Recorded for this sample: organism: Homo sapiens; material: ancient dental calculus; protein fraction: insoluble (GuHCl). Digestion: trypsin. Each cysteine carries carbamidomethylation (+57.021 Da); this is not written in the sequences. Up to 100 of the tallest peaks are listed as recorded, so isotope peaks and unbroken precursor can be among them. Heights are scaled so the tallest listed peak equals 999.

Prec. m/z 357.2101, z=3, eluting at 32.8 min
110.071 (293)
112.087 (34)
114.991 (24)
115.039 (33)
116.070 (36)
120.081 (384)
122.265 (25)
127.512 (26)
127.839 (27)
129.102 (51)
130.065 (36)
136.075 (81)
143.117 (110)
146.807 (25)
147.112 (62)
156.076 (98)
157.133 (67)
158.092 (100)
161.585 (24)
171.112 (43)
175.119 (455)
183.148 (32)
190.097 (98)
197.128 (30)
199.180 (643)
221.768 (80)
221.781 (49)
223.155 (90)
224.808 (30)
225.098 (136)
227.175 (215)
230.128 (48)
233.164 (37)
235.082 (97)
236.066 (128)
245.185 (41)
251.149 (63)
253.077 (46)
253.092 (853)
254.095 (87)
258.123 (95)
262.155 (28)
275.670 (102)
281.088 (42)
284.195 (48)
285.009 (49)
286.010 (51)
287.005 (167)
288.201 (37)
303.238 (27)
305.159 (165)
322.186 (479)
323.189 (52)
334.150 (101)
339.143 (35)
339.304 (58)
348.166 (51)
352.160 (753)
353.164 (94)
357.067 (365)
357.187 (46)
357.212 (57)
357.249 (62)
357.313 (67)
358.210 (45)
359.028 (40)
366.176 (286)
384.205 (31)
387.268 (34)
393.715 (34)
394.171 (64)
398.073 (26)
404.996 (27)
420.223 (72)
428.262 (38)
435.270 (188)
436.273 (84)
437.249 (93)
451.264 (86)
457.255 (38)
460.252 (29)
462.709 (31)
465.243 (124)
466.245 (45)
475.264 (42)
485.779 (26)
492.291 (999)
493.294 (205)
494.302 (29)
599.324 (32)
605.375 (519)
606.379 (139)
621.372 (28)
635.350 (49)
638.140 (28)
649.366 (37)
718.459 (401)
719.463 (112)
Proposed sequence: VDHIIGLFR
Posterior probability: 99%
PTMs: none
Share of listed intensity explained: 72%
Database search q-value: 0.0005
Measured neutral mass: 1068.608 Da
Order not shown by the fragments: none
Fragment ions: H immonium (110.07); R-NH3 immonium (112.09); F immonium (120.08); int(IG-CO) (143.12); y(1)-NH3 (158.09); int(IG) (171.11); y(1) (175.12); int(II-CO) (199.18); int(HI-CO) (223.16); int(DH-CO) (225.10); int(II) (227.18); int(HI) (251.15); int(DH) (253.09); int(DH) 13C (254.10); int(IIG) (284.20); y(2)-NH3 (305.16); y(2) (322.19); y(2) 13C (323.19); b(3)-H2O (334.15); b(3) (352.16); b(3) 13C (353.16); parent^3+ (357.21); int(DHI) (366.18); y(7)^2+ (428.26); y(3) (435.27); y(3) 13C (436.27); a(4) (437.25); b(4) (465.24); b(4) 13C (466.25); y(4)-NH3 (475.26); y(8)^2+ (485.78); y(4) (492.29); y(4) 13C (493.29); y(4) 13C2 (494.30); y(5) (605.38); y(5) 13C (606.38); b(6) (635.35); y(6) (718.46); y(6) 13C (719.46)